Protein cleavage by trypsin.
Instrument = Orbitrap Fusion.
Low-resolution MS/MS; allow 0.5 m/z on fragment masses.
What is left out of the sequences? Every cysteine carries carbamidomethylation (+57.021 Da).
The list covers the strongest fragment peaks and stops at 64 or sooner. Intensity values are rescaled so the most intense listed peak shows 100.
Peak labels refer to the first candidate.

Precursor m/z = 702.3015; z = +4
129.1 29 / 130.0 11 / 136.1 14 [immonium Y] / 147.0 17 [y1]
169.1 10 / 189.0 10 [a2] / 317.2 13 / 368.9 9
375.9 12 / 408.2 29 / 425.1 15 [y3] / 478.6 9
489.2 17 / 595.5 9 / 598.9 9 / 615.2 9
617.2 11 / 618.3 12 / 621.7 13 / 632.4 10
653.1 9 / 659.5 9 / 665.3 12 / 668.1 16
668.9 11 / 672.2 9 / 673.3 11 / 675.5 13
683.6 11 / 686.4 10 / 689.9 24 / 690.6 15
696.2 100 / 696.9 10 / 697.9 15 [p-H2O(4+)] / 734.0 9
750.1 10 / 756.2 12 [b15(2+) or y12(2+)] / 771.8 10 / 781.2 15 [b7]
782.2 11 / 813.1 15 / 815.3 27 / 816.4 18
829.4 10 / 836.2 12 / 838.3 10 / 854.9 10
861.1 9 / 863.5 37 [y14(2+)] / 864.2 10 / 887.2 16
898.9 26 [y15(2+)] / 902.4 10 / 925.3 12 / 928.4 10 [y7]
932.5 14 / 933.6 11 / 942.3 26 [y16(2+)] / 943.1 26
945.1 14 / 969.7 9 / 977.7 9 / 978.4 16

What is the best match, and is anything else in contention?
TDYTEGNAASATNTNTHETCNKYDK
Probability correct: 99%

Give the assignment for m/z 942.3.
Peak m/z 942.3 -> y16(2+): the last 16 residues (SATNTNTHETCNKYDK), charge 2+.

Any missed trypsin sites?
1, after K22.

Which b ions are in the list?
b7.